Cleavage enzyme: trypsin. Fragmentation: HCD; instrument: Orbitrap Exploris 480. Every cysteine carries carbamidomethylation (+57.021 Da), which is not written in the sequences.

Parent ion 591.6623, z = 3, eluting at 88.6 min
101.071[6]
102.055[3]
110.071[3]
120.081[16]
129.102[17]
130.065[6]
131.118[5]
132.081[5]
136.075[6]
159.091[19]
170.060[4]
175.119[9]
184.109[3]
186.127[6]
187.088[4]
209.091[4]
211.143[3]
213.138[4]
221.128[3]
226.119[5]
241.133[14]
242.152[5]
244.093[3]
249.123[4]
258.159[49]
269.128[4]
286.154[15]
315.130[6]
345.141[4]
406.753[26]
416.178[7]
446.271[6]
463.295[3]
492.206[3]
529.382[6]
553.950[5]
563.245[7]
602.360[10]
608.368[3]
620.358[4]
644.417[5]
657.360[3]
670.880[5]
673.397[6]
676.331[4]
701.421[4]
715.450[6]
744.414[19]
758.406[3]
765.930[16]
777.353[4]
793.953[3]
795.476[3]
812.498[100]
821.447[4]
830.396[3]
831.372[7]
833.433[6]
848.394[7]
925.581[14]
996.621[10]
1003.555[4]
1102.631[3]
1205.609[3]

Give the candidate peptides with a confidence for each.
WVFTDQALPADLIKR
Reliability: 0.99

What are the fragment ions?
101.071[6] [immonium Q]
102.055[3] [unassigned]
110.071[3] [unassigned]
120.081[16] [immonium F]
129.102[17] [unassigned]
130.065[6] [unassigned]
131.118[5] [unassigned]
132.081[5] [unassigned]
136.075[6] [unassigned]
159.091[19] [immonium W]
170.060[4] [unassigned]
175.119[9] [y1+]
184.109[3] [unassigned]
186.127[6] [unassigned]
187.088[4] [unassigned]
209.091[4] [unassigned]
211.143[3] [LP internal]
213.138[4] [unassigned]
221.128[3] [FT-CO internal]
226.119[5] [unassigned]
241.133[14] [unassigned]
242.152[5] [unassigned]
244.093[3] [DQ internal]
249.123[4] [FT internal]
258.159[49] [a2+]
269.128[4] [unassigned]
286.154[15] [b2+]
315.130[6] [DQA internal]
345.141[4] [TDQ internal]
406.753[26] [y7++]
416.178[7] [TDQA internal]
446.271[6] [unassigned]
463.295[3] [y8++]
492.206[3] [FTDQ internal]
529.382[6] [y4+]
553.950[5] [unassigned]
563.245[7] [unassigned]
602.360[10] [unassigned]
608.368[3] [unassigned]
620.358[4] [y11++]
644.417[5] [unassigned]
657.360[3] [unassigned]
670.880[5] [y12++]
673.397[6] [unassigned]
676.331[4] [unassigned]
701.421[4] [unassigned]
715.450[6] [y6+]
744.414[19] [y13++]
758.406[3] [unassigned]
765.930[16] [unassigned]
777.353[4] [b6+]
793.953[3] [y14++]
795.476[3] [y7-NH3+]
812.498[100] [y7+]
821.447[4] [unassigned]
830.396[3] [unassigned]
831.372[7] [b7-NH3+]
833.433[6] [unassigned]
848.394[7] [b7+]
925.581[14] [y8+]
996.621[10] [y9+]
1003.555[4] [unassigned]
1102.631[3] [unassigned]
1205.609[3] [unassigned]

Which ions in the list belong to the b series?
b2, b6 and b7.

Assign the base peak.
m/z 812.498 is y7+: the last 7 residues (PADLIKR), charge 1+.

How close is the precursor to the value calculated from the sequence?
Referenced to the computed m/z of 591.6613, the error is +1.7 ppm.

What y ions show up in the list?
y1, y4, y6, y7, y8, y9, y11, y12, y13 and y14.